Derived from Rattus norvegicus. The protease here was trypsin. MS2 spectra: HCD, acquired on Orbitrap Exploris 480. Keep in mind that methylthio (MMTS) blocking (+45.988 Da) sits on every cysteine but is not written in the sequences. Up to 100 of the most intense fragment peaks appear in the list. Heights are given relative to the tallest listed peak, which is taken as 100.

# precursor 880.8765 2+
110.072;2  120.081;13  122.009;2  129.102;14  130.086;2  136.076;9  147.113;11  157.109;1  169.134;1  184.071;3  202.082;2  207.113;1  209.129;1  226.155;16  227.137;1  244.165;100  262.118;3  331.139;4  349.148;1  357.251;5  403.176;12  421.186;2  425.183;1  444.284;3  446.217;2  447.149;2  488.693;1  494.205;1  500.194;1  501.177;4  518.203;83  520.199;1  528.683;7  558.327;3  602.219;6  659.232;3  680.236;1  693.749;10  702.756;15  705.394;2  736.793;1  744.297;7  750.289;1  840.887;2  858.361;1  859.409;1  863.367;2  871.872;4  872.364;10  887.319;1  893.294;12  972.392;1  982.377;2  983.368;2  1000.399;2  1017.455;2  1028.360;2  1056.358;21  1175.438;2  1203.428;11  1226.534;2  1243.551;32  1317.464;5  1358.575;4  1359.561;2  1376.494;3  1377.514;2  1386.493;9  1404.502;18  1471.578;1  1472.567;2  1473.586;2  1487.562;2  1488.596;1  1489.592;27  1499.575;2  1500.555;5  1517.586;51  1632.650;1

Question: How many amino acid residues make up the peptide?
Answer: Residue count: 14.

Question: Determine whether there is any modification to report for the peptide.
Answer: No modifications to list.

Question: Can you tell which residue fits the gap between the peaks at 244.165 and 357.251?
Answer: The peaks are 113.086 apart, matching leucine or isoleucine (L/I) with residue mass 113.084.

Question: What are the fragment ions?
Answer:
  147.113 y1
  244.165 y2
  357.251 y3
  444.284 y4
  558.327 y5
  705.394 y6
  1017.455 y8
  1243.551 y10
  1358.575 y11
  403.176 b3
  518.203 b4
  744.297 b6
  893.294 b7
  447.149 b7++
  1056.358 b8
  528.683 b8++
  1203.428 b9
  602.219 b9++
  1317.464 b10
  659.232 b10++
  1404.502 b11
  702.756 b11++
  1517.586 b12
  129.102 y1-H2O
  130.086 y1-NH3
  226.155 y2-H2O
  227.137 y2-NH3
  1226.534 y10-NH3
  500.194 b4-H2O
  501.177 b4-NH3
  1386.493 b11-H2O
  693.749 b11-H2O++
  1499.575 b12-H2O
  1500.555 b12-NH3
  750.289 b12-H2O++
  1028.360 a8
  1175.438 a9
  1489.592 a12
  871.872 precursor-H2O++
  872.364 precursor-NH3++
  184.071 int NS-H2O
  202.082 int NS
  262.118 int FN
  331.139 int FNS-H2O
  349.148 int FNS
  425.183 int YFN
  120.081 immonium F
  136.076 immonium Y

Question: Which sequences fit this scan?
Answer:
1. RMDDPECYFNSLPK, probability 0.99

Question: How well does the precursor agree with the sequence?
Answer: theoretical_mz=880.8757; error=+0.9 ppm.

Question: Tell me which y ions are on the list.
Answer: y1, y2, y3, y4, y5, y6, y8, y10 and y11.

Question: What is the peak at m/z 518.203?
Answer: The identity of the m/z 518.203 peak is b4: the first 4 residues (RMDD), charge 1+.

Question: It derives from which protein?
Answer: Kynurenine--oxoglutarate transaminase 3 (Kyat3, Q58FK9), residues 331 to 344 (other genes whose proteins hold it: 1).